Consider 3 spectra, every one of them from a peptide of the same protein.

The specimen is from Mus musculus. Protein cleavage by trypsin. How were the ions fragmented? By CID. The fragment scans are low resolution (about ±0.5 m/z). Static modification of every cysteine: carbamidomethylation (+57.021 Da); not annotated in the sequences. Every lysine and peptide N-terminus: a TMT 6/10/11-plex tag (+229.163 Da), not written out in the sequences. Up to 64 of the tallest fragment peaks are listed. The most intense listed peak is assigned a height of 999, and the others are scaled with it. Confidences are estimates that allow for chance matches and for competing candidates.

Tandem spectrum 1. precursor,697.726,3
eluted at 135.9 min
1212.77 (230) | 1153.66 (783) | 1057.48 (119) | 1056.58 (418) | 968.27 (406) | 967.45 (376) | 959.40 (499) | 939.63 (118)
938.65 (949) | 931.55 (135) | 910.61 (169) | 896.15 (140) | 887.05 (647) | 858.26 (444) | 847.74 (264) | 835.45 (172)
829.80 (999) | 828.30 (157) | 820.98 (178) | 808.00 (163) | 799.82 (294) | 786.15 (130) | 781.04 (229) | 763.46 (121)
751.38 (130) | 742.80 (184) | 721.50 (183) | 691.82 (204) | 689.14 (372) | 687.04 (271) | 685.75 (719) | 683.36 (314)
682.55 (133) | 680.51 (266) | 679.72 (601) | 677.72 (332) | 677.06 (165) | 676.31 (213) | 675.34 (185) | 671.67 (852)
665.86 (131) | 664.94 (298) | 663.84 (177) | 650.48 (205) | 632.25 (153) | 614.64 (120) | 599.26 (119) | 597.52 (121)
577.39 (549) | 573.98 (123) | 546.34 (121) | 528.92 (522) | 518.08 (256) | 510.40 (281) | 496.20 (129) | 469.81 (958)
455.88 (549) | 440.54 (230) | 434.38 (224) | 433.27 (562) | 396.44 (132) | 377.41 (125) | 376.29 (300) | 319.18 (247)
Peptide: FKGFPPPVLSEDGSR (confidence 0.99)
Ions assigned:
829.80: b11(2+)
469.81: b4(2+)
938.65: b4
1153.66: y11
887.05: b12(2+)
679.72: y13(2+)
577.39: y11(2+)
528.92: y10(2+)
959.40: y9 or b14(2+)
858.26: y14(2+)
1056.58: y10
664.94: b8(2+)
319.18: y3
650.48: y6
691.82: precursor-18(3+)
721.50: b9(2+)
910.61: a4
632.25: y6-18
396.44: b3(2+)
546.34: y5-17
763.46: y7
1057.48: y10 isotope
939.63: b4 isotope

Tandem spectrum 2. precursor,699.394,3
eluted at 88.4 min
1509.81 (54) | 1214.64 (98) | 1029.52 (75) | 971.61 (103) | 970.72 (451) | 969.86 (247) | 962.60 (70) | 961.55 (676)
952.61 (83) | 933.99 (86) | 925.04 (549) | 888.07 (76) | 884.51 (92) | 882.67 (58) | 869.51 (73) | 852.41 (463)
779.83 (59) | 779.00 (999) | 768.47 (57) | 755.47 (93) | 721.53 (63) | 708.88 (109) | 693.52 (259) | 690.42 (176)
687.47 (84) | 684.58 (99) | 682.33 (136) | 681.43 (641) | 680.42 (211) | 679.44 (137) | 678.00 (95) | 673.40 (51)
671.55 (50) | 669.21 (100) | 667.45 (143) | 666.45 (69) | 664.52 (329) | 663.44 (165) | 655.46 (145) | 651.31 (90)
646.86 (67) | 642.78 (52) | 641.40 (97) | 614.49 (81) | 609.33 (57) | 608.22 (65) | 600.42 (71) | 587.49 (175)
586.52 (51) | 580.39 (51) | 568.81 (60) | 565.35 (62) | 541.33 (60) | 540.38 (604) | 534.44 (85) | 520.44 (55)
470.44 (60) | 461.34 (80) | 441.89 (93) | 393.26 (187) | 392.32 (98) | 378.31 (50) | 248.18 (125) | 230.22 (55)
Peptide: KPVVGQCTIDHLDR (confidence 0.99)
Ions assigned:
779.00: b10(2+)
961.55: b13(2+)
540.38: y4
664.52: b8(2+)
693.52: precursor-18(3+)
587.49: b1
655.46: y5
667.45: b2-17
684.58: b2
392.32: b3(2+)
1214.64: y10
755.47: y13(2+)
441.89: b4(2+)
534.44: b6(2+)
952.61: b13-18(2+)
614.49: b7(2+)
1029.52: y8
869.51: y7
666.45: b2-18
608.22: y10(2+)
721.53: b9(2+)
541.33: y4 isotope
470.44: b5(2+)
882.67: b4
768.47: y6
1509.81: y13

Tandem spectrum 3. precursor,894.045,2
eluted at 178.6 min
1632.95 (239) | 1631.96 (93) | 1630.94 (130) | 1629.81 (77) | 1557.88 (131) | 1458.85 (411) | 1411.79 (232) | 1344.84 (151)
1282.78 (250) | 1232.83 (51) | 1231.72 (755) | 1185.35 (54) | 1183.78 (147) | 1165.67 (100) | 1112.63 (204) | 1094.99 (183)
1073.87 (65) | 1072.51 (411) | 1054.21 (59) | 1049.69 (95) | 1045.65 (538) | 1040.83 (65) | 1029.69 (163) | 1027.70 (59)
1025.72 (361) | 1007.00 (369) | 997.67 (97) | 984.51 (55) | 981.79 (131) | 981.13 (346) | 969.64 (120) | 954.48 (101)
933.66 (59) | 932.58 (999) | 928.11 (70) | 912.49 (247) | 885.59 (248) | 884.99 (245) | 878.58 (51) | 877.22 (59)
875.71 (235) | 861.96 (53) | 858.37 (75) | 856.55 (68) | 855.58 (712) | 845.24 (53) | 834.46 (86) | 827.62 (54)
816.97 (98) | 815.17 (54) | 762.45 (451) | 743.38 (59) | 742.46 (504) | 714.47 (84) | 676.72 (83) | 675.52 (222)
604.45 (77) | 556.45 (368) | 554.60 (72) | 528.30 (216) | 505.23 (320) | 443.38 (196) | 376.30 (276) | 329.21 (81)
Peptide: VNIWLGLSAVEK (confidence 0.99)
Ions assigned:
932.58: y7
1231.72: y9
855.58: b5
1045.65: y8
742.46: b4
762.45: y5
1458.85: y11
556.45: b3
1025.72: b7
505.23: y2
376.30: y1
1282.78: b10
912.49: b6
884.99: precursor-18(2+)
875.71: y6
1411.79: b11
675.52: y4
528.30: a3
1112.63: b8
443.38: b2
1344.84: y10
1183.78: b9
1165.67: b9-18
997.67: a7
714.47: a4
676.72: y4 isotope
329.21: b1
604.45: y3
856.55: b5 isotope
743.38: b4 isotope
933.66: y7 isotope
1027.70: y8-18
827.62: a5
1232.83: y9 isotope

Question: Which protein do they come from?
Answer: Myoferlin (Myof, Q69ZN7).